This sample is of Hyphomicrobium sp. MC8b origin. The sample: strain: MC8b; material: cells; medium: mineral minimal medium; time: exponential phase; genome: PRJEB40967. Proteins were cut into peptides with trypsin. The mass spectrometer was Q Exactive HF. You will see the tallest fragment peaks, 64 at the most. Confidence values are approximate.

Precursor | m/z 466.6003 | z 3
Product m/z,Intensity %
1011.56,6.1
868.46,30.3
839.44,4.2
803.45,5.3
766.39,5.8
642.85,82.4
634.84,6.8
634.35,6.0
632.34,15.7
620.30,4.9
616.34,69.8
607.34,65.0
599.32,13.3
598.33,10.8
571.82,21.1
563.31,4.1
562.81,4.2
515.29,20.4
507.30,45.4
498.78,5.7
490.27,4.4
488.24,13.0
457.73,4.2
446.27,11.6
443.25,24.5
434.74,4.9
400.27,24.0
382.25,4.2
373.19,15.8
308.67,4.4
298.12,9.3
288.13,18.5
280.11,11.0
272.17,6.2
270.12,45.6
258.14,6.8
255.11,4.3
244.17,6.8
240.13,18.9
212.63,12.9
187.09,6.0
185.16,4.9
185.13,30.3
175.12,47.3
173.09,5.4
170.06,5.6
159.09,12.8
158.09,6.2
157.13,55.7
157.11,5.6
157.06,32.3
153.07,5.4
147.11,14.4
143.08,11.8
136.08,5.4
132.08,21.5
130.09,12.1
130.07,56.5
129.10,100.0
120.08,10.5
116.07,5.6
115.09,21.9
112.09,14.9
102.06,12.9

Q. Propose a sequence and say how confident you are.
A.
1. IAAEKPRGEASLR, probability 0.99

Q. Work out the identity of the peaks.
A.
y12++	642.85
y11++	607.34
a2	157.13
y1	175.12
y9++	507.30
b2	185.13
y8-NH3	868.46
y8++	443.25
y10++	571.82
y6	632.34
imm R-NH3	112.09
imm E	102.06
y4	446.27
y11-H2O++	598.33
y1-NH3	158.09
y12-NH3++	634.35
y9-NH3++	498.78
y1-H2O	157.11
y8-NH3++	434.74
y10-H2O++	562.81
y10-NH3++	563.31

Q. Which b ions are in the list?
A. b2.

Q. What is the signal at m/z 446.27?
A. Assignment for m/z 446.27: y4, i.e. the last 4 residues (ASLR), charge 1+.

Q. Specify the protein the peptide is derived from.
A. C-terminal processing peptidase-3. Serine peptidase. MEROPS family S41A (SAMN04488557_3628, A0A1I7NU60, Hyphomicrobium facile), residues 378 to 390.

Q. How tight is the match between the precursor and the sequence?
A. The error is +0.3 ppm relative to the theoretical m/z of 466.6002.